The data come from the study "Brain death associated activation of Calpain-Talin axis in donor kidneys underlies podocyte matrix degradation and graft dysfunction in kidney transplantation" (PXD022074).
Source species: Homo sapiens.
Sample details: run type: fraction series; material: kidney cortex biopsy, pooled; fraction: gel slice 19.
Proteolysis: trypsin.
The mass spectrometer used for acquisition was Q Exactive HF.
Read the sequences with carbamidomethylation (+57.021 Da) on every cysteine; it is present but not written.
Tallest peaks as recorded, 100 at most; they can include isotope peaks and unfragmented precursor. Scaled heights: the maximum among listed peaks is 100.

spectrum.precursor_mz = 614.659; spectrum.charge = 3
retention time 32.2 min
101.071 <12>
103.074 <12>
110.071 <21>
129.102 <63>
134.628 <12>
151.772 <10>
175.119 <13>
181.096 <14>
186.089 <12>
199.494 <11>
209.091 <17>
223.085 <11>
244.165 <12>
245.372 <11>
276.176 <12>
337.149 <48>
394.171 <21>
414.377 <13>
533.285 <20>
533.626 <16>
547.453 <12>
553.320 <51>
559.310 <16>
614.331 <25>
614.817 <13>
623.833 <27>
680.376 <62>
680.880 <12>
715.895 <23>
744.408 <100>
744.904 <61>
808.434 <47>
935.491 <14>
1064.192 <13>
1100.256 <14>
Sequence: EPQGALERPPVDHGLAR
Conf.: 0.99
Modified residues: none
Explained intensity: 62%
Cleavages seen: 8 of 16
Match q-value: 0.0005
Protein: 2-oxoadipate dehydrogenase complex component E1 (DHTKD1, Q96HY7)
Position in protein: 42-58
Observed mass: 1840.955 Da
Labelled peaks: 101.071 immonium Q, 110.071 immonium H, 175.119 y1, 209.091 b2-H2O, 337.149 b3-H2O, 394.171 b4-H2O, 553.320 y5, 559.310 y10^2, 623.833 y11^2, 680.376 y12^2, 680.880 y12^2 M+1, 715.895 y13^2, 744.408 y14^2, 744.904 y14^2 M+1, 808.434 y15^2